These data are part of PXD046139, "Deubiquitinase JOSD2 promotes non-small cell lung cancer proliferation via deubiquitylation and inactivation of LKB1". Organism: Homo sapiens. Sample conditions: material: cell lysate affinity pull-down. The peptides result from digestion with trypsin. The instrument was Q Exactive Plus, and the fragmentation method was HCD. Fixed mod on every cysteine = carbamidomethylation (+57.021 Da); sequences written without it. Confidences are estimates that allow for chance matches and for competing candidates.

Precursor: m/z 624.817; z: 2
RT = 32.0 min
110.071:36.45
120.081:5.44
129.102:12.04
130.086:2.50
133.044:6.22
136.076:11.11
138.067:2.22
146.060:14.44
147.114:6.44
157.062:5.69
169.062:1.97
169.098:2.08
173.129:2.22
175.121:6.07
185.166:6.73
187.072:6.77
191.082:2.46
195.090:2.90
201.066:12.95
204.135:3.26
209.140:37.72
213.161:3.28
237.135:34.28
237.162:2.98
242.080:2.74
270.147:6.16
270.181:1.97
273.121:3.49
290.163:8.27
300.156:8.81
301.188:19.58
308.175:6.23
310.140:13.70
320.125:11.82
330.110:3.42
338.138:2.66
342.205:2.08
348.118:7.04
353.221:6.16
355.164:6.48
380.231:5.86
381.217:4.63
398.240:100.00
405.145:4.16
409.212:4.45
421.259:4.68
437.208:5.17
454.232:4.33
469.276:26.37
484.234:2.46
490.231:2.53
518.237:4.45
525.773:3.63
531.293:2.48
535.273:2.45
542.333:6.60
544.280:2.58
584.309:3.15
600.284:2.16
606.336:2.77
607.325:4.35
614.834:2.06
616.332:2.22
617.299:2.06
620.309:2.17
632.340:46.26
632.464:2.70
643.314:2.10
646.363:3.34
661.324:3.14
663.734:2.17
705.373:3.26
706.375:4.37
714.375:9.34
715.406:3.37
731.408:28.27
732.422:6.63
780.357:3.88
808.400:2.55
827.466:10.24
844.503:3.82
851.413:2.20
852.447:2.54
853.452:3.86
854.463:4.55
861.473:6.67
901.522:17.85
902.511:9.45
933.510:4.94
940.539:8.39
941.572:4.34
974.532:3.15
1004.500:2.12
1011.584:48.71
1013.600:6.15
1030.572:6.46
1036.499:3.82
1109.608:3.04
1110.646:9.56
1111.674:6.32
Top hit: W[Dioxidation]EGLVYAPPGK
Match probability: 90%
Alternatives: none found
Monoisotopic mass: 1247.6186 Da; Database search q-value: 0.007; Protein: Thyroid hormone receptor-associated protein 3 (THRAP3, Q9Y2W1); Position in protein: 471-481; Organism: Homo sapiens; Order not shown by the fragments: none
Assignments: y1 = 147.114, y2 = 204.135, y3 = 301.188, y4 = 398.240, y5 = 469.276, y6 = 632.340, y7 = 731.408, y8 = 844.503, y9 = 901.522, y10 = 1030.572, b2 = 348.118, b3 = 405.145, b5 = 617.299, b6 = 780.357, y1-H2O = 129.102, y1-NH3 = 130.086, y4-H2O = 380.231, y4-NH3 = 381.217, y7-NH3 = 714.375, y8-NH3 = 827.466, b2-H2O = 330.110, a1 = 191.082, a2 = 320.125, internal GLV = 270.181, internal EGL = 300.156, imm Y = 136.076